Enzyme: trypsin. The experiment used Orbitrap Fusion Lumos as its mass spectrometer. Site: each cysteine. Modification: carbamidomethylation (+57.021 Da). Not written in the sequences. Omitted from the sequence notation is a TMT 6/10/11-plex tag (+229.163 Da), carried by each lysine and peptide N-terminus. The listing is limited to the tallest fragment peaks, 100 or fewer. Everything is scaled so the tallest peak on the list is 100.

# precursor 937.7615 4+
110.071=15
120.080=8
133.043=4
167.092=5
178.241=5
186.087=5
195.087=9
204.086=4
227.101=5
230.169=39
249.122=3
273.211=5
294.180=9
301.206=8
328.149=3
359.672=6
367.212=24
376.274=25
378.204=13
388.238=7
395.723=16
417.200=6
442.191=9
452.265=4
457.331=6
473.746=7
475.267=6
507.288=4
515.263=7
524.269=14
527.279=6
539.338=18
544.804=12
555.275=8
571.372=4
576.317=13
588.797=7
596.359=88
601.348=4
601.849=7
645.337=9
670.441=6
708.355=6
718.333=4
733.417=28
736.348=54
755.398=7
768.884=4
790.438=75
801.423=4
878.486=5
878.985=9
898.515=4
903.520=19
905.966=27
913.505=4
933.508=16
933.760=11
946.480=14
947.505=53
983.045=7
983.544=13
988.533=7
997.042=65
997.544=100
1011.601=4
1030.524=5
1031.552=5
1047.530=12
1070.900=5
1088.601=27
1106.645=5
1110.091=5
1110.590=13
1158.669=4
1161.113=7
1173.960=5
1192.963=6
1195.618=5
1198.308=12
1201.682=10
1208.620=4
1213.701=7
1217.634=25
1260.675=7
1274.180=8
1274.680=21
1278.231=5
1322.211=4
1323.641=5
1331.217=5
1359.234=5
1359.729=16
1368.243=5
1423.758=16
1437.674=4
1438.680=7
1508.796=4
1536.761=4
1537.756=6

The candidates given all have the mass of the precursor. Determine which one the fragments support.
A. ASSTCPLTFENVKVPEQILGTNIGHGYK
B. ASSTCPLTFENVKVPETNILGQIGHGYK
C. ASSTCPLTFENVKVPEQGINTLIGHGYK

Answer: B (ASSTCPLTFENVKVPETNILGQIGHGYK). Matched b and y ions per candidate: 24 for A, 31 for B and 24 for C.

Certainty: 99%
Interpreted peaks: 110.071: imm(H), 120.080: imm(F), 133.043: imm(C(cam)), 167.092: int GH-CO, 186.087: int GQ, 195.087: int GH, 227.101: int PE, 230.169: cleaved tag, 249.122: int TF, 273.211: a1, 301.206: b1, 328.149: int PET, 367.212: y4++, 376.274: y1, 388.238: b2, 395.723: y5++, 442.191: int PETN, 452.265: y6++, 457.331: int VK, 475.267: b3, 539.338: y2, 544.804: y8++, 555.275: int PETNI, 571.372: int NVK, 576.317: b4, 596.359: y3, 601.348: y9++, 670.441: int NVKV, 708.355: a5, 718.333: b5-H2O, 733.417: y4, 736.348: b5, 790.438: y5, 878.486: y14++, 878.985: y14++ isotope, 903.520: y6, 933.508: parent-NH3++++, 933.760: parent-NH3++++ isotope, 946.480: b7, 947.505: b13++, 988.533: b14-NH3++, 997.042: b14++, 997.544: b14++ isotope, 1047.530: b8, 1088.601: y8, 1106.645: y16++, 1110.091: b16++, 1110.590: b16++ isotope, 1201.682: y9, 1208.620: b18-H2O++, 1217.634: b18++, 1274.180: b19++, 1274.680: b19++ isotope, 1322.211: b20-NH3++, 1323.641: b10, 1359.234: b21++, 1437.674: b11, 1438.680: b11 isotope, 1536.761: b12, 1537.756: b12 isotope